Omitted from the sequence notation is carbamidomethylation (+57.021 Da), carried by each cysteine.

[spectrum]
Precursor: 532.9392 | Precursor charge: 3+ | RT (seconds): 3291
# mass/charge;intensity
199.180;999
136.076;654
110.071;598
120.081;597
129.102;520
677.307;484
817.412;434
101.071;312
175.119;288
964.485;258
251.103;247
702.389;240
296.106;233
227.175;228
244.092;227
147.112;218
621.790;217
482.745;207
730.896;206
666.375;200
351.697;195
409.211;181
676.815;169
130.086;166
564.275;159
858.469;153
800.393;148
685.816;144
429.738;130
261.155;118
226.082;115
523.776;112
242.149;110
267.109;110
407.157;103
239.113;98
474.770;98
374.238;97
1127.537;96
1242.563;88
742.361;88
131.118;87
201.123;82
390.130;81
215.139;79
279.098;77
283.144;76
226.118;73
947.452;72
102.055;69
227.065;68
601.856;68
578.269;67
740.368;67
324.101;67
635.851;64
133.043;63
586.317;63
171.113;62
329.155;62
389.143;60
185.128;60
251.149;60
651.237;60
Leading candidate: LLQDYFN(deam)GRDLNK (prob. 99%)
PTMs: deamidation on N7
Molecular formula: C71H109N19O23
Calculated mass: 1595.7944 Da
Explained intensity: 68%
Cleavages seen: 10 of 12
From protein: Heat shock 70 kDa protein 1-like (HSPA1L, P34931)
Taxon: Homo sapiens
Observed mass: 1595.796 Da
Marked peaks: 199.18 a(2) | 136.08 immonium Y | 120.08 immonium F | 129.10 y(1)-H2O | 677.31 y(11)-NH3 2+ | 817.41 y(7) | 101.07 immonium Q | 964.49 y(8) | 251.10 DY-CO internal | 702.39 y(6) | 227.18 b(2) | 244.09 QD internal | 147.11 y(1) | 621.79 y(10) 2+ | 482.75 y(8) 2+ | 351.70 y(6) 2+ | 409.21 y(7) 2+ | 676.82 y(11)-H2O 2+ | 130.09 y(1)-NH3 | 564.28 y(9) 2+ | 800.39 y(7)-NH3 | 685.82 y(11) 2+ | 261.16 y(2) | 242.15 LQ internal | 407.16 QDY internal | 374.24 y(3) | 1127.54 y(9) | 1242.56 y(10) | 742.36 y(12) 2+ | 279.10 DY internal | 947.45 y(8)-NH3 | 329.16 N(deam)GR internal

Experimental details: Sample source (organism): Homo sapiens. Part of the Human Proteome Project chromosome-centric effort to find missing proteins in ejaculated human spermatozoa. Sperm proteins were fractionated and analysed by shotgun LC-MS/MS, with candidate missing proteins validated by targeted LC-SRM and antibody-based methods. The sample: material: ejaculated spermatozoa. Cleavage enzyme: trypsin. These are HCD spectra.